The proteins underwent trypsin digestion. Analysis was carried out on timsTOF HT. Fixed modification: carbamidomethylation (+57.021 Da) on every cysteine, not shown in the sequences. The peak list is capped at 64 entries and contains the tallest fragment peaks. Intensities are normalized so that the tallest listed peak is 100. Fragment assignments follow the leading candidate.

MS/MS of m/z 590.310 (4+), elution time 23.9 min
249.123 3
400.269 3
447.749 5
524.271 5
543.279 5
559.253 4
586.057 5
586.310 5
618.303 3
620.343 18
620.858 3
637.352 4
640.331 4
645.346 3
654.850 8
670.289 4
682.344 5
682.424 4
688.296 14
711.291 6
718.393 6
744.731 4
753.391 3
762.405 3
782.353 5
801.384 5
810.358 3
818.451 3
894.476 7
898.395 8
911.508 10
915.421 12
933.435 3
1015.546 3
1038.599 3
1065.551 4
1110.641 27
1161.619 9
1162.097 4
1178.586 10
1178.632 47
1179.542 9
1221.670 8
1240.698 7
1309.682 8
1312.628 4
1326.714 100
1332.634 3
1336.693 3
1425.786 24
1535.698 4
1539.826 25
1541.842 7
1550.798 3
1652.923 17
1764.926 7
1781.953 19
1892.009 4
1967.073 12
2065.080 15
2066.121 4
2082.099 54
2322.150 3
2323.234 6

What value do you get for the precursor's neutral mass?
Result 2357.211 Da; calc: (m/z − 1.00728) × 4.

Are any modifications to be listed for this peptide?
Yes. To report: deamidation on N3.

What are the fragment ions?
400.269  y3 +KPR
911.508  y7
1110.641  y9 +AK
620.343  y10^2 +E
1326.714  y11 +S
1425.786  y12 +V
1539.826  y13 +N
1652.923  y14 +L
1781.953  y15 +E
637.352  y16^3 +K
1967.073  y17 +G
2082.099  y18 +N[+0.9840]
933.435  b8
894.476  y7-NH3
447.749  y7-NH3^2
1221.670  y10-H2O
1309.682  y11-NH3
654.850  y11-H2O^2
818.451  y14-NH3^2
1764.926  y15-NH3
2065.080  y18-NH3
559.253  b5-H2O
688.296  b6-H2O
801.384  b7-H2O
915.421  b8-H2O
249.123  a2
586.057  parent-NH3^4
586.310  parent-NH3^4 isotope

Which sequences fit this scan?
* EFN[+0.9840]GKELNVSEAKPREEKPR | 0.95

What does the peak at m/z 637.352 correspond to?
Ion: y16^3. m/z: 637.352. Corresponds to the last 16 residues (KELNVSEAKPREEKPR), charge 3+.

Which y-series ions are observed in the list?
y3, y7, y9, y10, y11, y12, y13, y14, y15, y16, y17 and y18.